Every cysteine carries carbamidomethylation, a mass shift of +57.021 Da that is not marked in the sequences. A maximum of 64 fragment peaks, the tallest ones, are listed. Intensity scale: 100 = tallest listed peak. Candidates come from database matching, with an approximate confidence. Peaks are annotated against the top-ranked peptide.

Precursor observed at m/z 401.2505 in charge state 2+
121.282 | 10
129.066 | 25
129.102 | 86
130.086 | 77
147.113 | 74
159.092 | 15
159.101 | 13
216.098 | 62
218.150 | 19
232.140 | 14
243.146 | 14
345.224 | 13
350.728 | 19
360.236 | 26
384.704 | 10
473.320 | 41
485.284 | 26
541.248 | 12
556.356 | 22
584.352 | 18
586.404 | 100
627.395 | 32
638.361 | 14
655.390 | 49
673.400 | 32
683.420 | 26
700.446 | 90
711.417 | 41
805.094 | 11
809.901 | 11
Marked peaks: 586.404 (y5+), 700.446 (y6+), 129.102 (y1-H2O+), 130.086 (y1-NH3+), 147.113 (y1+), 216.098 (b2+), 655.390 (b6+), 473.320 (y4+), 627.395 (a6+), 683.420 (y6-NH3+), 485.284 (b4+), 556.356 (a5+), 350.728 (y6++), 218.150 (y2+), 584.352 (b5+), 243.146 (b4++), 638.361 (b6-NH3+)
Suggested sequence: TNLRVAK
P(correct): 99%
Modified residues: none
Molecular formula: C34H64N12O10
Theoretical neutral mass: 800.4868 Da
Precursor error: -0.5 ppm
Bond coverage: 6 of 6
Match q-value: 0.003
Protein: Large ribosomal subunit protein uL29 (LOC113501556, A0A7E5WEG5)
Measured neutral mass: 800.486 Da
Specificity: one end was not made by the enzyme
Residues whose order the peaks leave open: none

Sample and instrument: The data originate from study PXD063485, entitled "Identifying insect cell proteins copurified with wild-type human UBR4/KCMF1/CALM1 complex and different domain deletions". Sample source (organism): Trichoplusia ni. Sample conditions: strain: High Five cells; material: purified recombinant human UBR4/KCMF1/CALM1 complex with copurified insect proteins; extract: HisTrap affinity and size-exclusion purification. Digestion: trypsin. How were the spectra acquired? On Orbitrap Exploris 480, using HCD.